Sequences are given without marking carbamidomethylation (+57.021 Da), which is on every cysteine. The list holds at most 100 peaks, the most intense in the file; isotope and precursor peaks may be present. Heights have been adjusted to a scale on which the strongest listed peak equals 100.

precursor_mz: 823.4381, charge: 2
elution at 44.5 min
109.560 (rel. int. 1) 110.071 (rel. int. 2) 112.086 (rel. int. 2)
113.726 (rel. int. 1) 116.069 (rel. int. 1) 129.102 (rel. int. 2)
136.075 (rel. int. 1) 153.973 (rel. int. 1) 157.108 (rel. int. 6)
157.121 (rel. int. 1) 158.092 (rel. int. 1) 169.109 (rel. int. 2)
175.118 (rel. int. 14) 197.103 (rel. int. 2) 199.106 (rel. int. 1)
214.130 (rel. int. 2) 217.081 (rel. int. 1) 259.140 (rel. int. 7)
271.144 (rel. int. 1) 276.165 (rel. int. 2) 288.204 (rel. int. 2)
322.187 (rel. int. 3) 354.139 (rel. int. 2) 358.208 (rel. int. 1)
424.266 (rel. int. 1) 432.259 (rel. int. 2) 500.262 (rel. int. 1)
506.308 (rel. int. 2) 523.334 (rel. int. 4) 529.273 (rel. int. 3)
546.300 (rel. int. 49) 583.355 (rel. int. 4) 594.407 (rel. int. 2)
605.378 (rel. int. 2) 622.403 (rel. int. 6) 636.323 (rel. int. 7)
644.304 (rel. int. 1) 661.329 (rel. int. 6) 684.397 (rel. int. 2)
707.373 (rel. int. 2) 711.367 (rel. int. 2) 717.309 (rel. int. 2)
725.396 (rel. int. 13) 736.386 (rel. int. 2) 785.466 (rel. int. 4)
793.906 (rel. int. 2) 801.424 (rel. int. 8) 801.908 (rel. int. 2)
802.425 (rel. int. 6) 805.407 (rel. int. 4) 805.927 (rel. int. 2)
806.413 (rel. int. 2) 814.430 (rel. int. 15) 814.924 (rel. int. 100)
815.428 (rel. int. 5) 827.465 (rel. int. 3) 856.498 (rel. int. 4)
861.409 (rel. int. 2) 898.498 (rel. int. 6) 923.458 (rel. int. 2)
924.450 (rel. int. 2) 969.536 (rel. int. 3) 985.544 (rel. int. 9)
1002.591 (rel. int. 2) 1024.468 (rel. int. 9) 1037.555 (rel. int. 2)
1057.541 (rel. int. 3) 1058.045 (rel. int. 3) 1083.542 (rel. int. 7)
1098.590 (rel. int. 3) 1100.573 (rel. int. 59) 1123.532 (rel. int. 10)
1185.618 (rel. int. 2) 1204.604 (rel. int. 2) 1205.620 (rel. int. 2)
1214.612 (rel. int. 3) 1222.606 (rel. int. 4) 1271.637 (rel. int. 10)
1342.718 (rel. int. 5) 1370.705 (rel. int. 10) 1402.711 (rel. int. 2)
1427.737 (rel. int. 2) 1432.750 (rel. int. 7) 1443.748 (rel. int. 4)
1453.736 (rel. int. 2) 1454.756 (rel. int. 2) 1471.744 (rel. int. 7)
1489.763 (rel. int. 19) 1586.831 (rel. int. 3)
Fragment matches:
m/z 175.118: y1 +R
m/z 276.165: y2 +T
m/z 432.259: y4 +GV
m/z 546.300: y5 +N
m/z 661.329: y6 +D
m/z 861.409: y8 +AE
m/z 1024.468: y9 +Y
m/z 1123.532: y10 +V
m/z 1222.606: y11 +V
m/z 1432.750: y13 +PL
m/z 1489.763: y14 +G
m/z 214.130: b2 +RG
m/z 424.266: b4 +PL
m/z 523.334: b5 +V
m/z 622.403: b6 +V
m/z 785.466: b7 +Y
m/z 856.498: b8 +A
m/z 985.544: b9 +E
m/z 1100.573: b10 +D
m/z 1214.612: b11 +N
m/z 1271.637: b12 +G
m/z 636.323: b12(2+)
m/z 1370.705: b13 +V
m/z 1471.744: b14 +T
m/z 736.386: b14(2+)
m/z 157.108: y1-H2O
m/z 158.092: y1-NH3
m/z 259.140: y2-NH3
m/z 358.208: y3-NH3
m/z 529.273: y5-NH3
m/z 644.304: y6-NH3
m/z 1204.604: y11-H2O
m/z 197.103: b2-NH3
m/z 506.308: b5-NH3
m/z 605.378: b6-NH3
m/z 1083.542: b10-NH3
m/z 1453.736: b14-H2O
m/z 594.407: a6
m/z 1342.718: a13
m/z 814.430: precursor-H2O(2+)
m/z 814.924: precursor-NH3(2+)
m/z 112.086: imm R-NH3
m/z 136.075: imm Y
m/z 815.428: precursor-NH3(2+) iso1
Peptide call: RGPLVVYAEDNGVTR (high)
Modified residues: none | Elemental formula: C71H116N22O23 | Error: +2.0 ppm | Share of listed intensity explained: 78% | Backbone bonds with an ion: 13 of 14 | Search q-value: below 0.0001 | Species: Toxoplasma gondii | Order not shown by the fragments: P3-L4

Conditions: Species: Toxoplasma gondii ME49. Experimental condition: strain: ME49; extract: in-gel tryptic digest. The digestion used trypsin. MS instrument: Orbitrap Eclipse.